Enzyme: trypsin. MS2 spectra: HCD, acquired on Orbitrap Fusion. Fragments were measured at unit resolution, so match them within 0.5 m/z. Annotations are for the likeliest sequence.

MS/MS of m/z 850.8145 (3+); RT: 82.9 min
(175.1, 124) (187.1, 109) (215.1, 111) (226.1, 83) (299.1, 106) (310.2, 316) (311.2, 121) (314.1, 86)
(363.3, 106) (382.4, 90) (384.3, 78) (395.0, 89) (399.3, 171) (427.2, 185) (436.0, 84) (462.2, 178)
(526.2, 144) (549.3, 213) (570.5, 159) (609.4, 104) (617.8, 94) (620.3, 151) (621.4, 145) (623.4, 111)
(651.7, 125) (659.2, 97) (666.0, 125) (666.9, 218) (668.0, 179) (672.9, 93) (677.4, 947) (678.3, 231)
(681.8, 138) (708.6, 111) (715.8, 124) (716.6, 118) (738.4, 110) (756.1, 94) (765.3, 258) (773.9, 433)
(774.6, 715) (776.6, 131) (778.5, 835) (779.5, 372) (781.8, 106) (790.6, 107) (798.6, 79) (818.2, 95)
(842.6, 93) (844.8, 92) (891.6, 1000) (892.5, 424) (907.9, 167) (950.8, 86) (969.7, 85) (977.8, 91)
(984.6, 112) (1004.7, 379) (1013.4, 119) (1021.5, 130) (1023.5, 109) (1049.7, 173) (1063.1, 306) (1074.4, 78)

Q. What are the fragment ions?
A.
mz,ion
175.1,y1
187.1,a2
215.1,b2
310.2,b3-H2O
363.3,y3
427.2,b4
462.2,y4
526.2,b5
549.3,y5
620.3,y6
651.7,y13 2+
677.4,y7
678.3,y7 isotope
681.8,b14 2+
738.4,b15 2+
773.9,b16 2+
778.5,y8
779.5,y8 isotope
844.8,p-H2O 3+
891.6,y9 or y18 2+
984.6,y20 2+
1004.7,y10
1013.4,y21 2+
1074.4,b11

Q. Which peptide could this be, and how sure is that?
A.
1. LTIVVGSVHAPSSINAILTGASVSTR [very high, 99%]

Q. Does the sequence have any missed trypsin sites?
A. None.

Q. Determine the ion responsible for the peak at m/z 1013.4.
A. m/z 1013.4 is y21 2+: the last 21 residues (GSVHAPSSINAILTGASVSTR), charge 2+.

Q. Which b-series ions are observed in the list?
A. b2, b4, b5, b11, b14, b15 and b16.